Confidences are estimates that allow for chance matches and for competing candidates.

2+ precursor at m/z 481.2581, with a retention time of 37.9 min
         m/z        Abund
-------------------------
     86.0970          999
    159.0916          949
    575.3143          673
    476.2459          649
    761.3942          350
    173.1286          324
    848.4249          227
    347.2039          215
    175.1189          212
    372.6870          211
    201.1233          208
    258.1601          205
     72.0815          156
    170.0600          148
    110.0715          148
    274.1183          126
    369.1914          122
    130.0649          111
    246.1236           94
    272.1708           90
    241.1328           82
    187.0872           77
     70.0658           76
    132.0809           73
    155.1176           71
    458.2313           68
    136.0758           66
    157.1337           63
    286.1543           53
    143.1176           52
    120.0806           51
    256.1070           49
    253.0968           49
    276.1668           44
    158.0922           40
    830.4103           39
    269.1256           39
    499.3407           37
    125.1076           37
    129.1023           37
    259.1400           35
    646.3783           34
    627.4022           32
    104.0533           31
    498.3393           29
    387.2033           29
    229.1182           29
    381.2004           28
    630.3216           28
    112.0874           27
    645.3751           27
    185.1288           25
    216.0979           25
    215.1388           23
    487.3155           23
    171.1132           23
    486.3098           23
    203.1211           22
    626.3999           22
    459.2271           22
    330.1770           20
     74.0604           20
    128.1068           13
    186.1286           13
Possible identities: {"LSWVEATR": "99%"}
Chemical formula: C43H68N12O13
Precursor mass error: -1.3 ppm
Matched intensity: 78%
Organism: Frankia alni
Neutral mass: 960.502 Da
Order not fixed by the main ion series: none
Identified fragments:
72.08  immonium V
74.06  immonium T
86.10  immonium L/I
112.09  immonium R-NH3
158.09  y1-NH3
159.09  immonium W
173.13  a2
175.12  y1
201.12  b2
229.12  int. VE
246.12  int. SW-CO
256.11  int. SW-H2O
258.16  int. WV-CO
259.14  y2-NH3
274.12  int. SW
276.17  y2
286.15  int. WV
330.18  y3-NH3
347.20  y3
369.19  b3-H2O
372.69  y6-NH3^2+
381.20  y6^2+
387.20  b3
458.23  y4-H2O
476.25  y4
575.31  y5
761.39  y6
830.41  y7-H2O
848.42  y7

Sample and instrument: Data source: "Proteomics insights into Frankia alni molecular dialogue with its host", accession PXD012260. Origin (species): Frankia alni ACN14a. Conditions of this sample: strain: ACN14a. The digesting enzyme was trypsin. Instrument of acquisition: Q Exactive.